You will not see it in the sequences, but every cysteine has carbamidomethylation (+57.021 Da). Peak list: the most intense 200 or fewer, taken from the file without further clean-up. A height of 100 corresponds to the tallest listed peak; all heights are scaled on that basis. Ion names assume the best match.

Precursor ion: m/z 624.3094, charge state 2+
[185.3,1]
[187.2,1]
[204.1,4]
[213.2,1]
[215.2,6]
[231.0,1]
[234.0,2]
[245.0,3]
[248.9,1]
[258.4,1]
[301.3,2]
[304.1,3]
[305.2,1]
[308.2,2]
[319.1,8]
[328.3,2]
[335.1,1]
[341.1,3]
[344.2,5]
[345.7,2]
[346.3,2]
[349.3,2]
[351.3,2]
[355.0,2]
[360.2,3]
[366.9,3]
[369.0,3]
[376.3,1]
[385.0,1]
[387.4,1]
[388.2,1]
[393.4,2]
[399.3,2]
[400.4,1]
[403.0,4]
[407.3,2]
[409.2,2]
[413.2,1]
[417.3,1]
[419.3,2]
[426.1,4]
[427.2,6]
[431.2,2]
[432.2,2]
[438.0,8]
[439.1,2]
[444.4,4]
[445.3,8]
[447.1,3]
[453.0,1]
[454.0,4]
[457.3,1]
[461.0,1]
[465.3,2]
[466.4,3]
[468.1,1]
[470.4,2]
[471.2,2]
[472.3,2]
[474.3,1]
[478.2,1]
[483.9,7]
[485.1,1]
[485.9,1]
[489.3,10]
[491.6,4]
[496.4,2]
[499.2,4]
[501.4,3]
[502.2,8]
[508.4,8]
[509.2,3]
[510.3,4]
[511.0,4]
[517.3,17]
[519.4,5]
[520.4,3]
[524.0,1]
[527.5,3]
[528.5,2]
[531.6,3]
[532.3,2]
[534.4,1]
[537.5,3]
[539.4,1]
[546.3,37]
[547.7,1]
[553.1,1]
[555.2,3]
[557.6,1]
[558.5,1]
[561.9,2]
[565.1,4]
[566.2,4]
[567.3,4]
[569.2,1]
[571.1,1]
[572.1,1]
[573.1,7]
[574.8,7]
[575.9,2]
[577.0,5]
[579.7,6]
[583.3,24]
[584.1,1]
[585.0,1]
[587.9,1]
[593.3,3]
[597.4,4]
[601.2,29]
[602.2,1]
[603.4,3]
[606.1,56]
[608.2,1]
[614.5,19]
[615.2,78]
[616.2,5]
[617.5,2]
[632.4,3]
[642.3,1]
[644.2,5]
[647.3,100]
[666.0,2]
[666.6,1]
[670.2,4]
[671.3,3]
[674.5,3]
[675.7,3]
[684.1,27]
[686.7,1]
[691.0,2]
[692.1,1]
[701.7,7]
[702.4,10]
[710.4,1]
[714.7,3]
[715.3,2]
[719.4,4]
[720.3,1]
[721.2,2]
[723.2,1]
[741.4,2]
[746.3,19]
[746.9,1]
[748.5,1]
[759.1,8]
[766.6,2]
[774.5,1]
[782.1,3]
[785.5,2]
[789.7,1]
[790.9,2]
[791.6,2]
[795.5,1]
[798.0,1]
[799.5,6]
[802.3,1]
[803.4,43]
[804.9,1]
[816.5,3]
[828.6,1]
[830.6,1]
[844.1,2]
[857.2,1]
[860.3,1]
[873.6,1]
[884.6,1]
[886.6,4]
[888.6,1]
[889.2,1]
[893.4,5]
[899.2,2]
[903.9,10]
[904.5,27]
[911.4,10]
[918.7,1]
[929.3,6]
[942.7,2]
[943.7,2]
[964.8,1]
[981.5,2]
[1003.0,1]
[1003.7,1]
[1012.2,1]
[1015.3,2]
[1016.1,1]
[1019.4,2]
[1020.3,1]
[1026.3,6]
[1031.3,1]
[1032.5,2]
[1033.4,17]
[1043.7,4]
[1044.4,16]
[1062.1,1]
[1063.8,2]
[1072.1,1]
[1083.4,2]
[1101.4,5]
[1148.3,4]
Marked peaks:
* 204.1 = y(2)+
* 319.1 = y(3)+
* 344.2 = b(3)+
* 427.2 = b(4)-H2O+
* 445.3 = b(4)+
* 471.2 = y(5)-H2O+
* 489.3 = y(5)+
* 502.2 = b(5)+
* 508.4 = y(11)-H2O++
* 517.3 = y(11)++
* 546.3 = y(6)+
* 583.3 = b(6)-H2O+
* 584.1 = b(6)-H2O+ isotope
* 601.2 = b(6)+
* 602.2 = b(6)+ isotope
* 615.2 = parent-H2O++
* 647.3 = y(7)+
* 684.1 = b(7)-H2O+
* 702.4 = b(7)+
* 741.4 = b(8)-H2O+
* 746.3 = y(8)+
* 803.4 = y(9)+
* 816.5 = b(9)+
* 904.5 = y(10)+
* 911.4 = b(10)-H2O+
* 929.3 = b(10)+
* 1026.3 = b(11)-H2O+
* 1033.4 = y(11)+
* 1044.4 = b(11)+
* 1101.4 = b(12)+
Hits:
  VDETGVTGGLDGK | 99%
Mods: none | Chemical formula: C51H86N14O22 | Precursor mass error: +0.1 ppm | Backbone bonds with an ion: 11 of 12 | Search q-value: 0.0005 | Neutral mass: 1246.604 Da | Order not shown by the fragments: V1-D2

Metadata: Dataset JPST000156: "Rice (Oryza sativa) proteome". Species of origin: Oryza sativa. Sample details: material: undifferentiated cultured cells; extract: tryptic digest; fraction: SCX fraction 1. Digestion protease: trypsin. Analysis was carried out on LTQ Orbitrap. MS2 resolution: low (0.5 m/z tolerance).